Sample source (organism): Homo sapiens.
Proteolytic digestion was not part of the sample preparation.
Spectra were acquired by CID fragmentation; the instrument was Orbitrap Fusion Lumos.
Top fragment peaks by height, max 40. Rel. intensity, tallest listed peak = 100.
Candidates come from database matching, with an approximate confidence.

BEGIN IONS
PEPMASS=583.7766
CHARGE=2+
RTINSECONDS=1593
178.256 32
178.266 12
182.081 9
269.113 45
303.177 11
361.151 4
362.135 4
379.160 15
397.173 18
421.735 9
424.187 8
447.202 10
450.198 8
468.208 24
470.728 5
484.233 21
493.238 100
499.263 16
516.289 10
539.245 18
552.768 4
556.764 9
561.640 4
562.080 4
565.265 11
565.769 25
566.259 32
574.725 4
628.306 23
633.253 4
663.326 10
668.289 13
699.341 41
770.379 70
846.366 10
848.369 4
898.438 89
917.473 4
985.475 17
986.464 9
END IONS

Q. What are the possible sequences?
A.
1. RENVEAAQSY: very high

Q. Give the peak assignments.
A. 182.081 [y1]; 269.113 [y2]; 379.160 [y3-H2O]; 397.173 [y3]; 450.198 [y4-H2O]; 468.208 [y4]; 484.233 [b9-H2O^2+]; 493.238 [b9^2+]; 499.263 [b4]; 539.245 [y5]; 628.306 [b5]; 668.289 [y6]; 699.341 [b6]; 770.379 [b7]; 898.438 [b8]; 985.475 [b9]

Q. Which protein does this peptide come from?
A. Cytokine receptor-like factor 3 (CRLF3, Q8IUI8), residues 17 to 26.